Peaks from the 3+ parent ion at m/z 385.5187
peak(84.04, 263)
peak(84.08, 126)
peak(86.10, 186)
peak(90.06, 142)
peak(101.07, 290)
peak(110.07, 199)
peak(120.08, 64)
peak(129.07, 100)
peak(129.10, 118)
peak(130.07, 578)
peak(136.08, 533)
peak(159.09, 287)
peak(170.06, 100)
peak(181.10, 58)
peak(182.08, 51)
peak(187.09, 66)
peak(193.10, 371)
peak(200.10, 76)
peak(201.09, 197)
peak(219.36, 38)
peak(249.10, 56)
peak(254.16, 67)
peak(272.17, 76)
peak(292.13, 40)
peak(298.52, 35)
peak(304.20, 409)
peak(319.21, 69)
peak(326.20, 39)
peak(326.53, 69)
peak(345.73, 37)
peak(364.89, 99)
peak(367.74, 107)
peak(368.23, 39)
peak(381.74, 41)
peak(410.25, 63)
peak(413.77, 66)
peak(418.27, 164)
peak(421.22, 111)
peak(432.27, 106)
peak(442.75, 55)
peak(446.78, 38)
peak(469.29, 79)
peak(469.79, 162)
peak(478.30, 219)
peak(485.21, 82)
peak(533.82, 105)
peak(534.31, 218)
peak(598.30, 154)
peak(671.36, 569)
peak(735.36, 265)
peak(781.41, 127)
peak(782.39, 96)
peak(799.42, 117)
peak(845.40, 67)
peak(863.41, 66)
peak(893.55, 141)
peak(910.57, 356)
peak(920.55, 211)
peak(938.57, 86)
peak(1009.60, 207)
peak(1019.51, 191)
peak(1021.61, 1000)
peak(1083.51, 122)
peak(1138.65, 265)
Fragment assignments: 84.04 [imm(Q-NH3)] | 86.10 [imm(L/I)] | 101.07 [a(2)] | 110.07 [imm(H)] | 129.07 [b(2)] | 136.08 [imm(Y)] | 182.08 [y(1)] | 292.13 [b(3)] | 421.22 [y(3)-CH4SO] | 485.21 [y(3)] | 534.31 [y(4)-CH4SO] | 598.30 [y(4)] | 671.36 [y(5)-CH4SO] | 735.36 [y(5)] | 799.42 [y(6)-CH4SO] | 863.41 [y(6)] | 1083.51 [y(8)]
Leading candidate: AGYQHIRM[Oxidation]Y, 0.99
PTMs: oxidation on M8 | Formula: C51H75N15O14S | Monoisotopic mass: 1153.5339 Da | Precursor error: +0.4 ppm | Explained intensity: 32% | Cleavages seen: 7 of 8 | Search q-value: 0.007 | Measured neutral mass: 1153.534 Da | Residues the ladder does not order: R7-M8

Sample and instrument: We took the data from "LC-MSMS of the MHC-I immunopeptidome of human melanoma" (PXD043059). The sample comes from Homo sapiens. Recorded for this sample: extract: MHC class I immunoprecipitated peptides. The peptides were analyzed without enzymatic digestion. Note that the instrument was orbitrap.